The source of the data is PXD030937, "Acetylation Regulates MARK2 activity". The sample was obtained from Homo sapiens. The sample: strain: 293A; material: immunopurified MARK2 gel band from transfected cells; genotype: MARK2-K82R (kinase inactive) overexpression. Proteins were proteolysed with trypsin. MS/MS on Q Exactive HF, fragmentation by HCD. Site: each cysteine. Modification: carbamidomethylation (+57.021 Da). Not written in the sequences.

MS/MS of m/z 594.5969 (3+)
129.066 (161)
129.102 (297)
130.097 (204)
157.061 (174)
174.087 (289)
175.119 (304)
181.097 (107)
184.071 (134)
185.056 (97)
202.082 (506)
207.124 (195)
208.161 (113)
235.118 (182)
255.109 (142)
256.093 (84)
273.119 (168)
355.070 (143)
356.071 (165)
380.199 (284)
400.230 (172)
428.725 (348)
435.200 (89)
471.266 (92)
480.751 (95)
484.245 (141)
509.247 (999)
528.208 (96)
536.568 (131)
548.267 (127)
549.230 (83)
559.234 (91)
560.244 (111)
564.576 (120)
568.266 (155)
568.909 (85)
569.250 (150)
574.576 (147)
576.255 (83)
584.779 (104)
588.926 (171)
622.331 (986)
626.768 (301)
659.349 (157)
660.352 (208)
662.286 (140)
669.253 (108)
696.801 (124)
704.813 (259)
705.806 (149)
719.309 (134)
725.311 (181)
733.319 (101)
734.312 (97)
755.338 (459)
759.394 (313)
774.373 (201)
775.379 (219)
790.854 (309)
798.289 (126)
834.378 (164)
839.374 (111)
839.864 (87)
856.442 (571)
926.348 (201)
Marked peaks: 174.087 = a2 | 175.119 = y1 | 184.071 = b2-H2O | 185.056 = b2-NH3 | 202.082 = b2 | 207.124 = PH-CO internal | 235.118 = PH internal | 255.109 = b3-H2O | 256.093 = b3-NH3 | 273.119 = b3 | 380.199 = y6++ | 428.725 = y7++ | 435.200 = y3-NH3 | 484.245 = y8-NH3++ | 509.247 = y4 | 568.266 = y9++ | 588.926 = precursor-NH3+++ | 622.331 = y5 | 704.813 = y12++ | 755.338 = y13++ | 759.394 = y6 | 790.854 = y14++ | 798.289 = b8 | 834.378 = y15++ | 856.442 = y7 | 926.348 = b9
Plausible peptides:
- NSATSADEQPHIGNYR with a sodium ion in place of a proton (+21.982 Da); the site is not settled (good, 90%)
Protein: Serine/threonine-protein kinase MARK2 (MARK2, Q7KZI7)
Position in protein: 39-54
Measured neutral mass: 1780.769 Da